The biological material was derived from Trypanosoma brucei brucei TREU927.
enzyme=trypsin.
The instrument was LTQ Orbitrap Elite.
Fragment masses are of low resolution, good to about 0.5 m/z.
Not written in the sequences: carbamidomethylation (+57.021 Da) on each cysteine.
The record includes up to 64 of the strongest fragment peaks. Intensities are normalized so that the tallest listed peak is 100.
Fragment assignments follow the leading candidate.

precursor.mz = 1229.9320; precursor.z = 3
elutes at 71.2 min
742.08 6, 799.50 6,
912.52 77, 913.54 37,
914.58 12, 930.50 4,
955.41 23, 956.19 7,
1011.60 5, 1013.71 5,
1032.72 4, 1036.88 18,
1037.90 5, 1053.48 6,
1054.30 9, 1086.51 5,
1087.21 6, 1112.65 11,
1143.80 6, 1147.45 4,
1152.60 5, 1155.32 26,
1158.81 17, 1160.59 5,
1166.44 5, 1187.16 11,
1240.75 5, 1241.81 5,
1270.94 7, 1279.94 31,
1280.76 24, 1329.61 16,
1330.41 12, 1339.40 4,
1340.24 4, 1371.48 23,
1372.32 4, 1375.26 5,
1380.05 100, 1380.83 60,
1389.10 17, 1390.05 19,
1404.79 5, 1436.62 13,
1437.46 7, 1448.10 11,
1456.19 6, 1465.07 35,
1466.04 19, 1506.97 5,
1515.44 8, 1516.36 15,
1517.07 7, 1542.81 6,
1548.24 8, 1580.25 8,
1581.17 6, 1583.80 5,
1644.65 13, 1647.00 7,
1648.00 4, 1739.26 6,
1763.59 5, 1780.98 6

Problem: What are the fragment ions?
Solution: b7-18 (799.50), y6 (912.52), y6 M+1 (913.54), b8 (930.50), y15^2 (955.41), y7 (1011.60), b9-18 (1013.71), y16^2 (1036.88), y8 (1112.65), y29^3 (1158.81), y9 (1240.75), y9 M+1 (1241.81), y21^2 (1279.94), y22^2 (1329.61), b24^2 (1339.40), y23^2 (1380.05), b25^2 (1389.10), y24^2 (1436.62), y25^2 (1465.07), y26^2 (1515.44), y27^2 (1580.25), y28^2 (1644.65)

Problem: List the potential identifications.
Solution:
1. TLWEETGITVDASNVYPTGHLYQTVPQYYWR, 0.99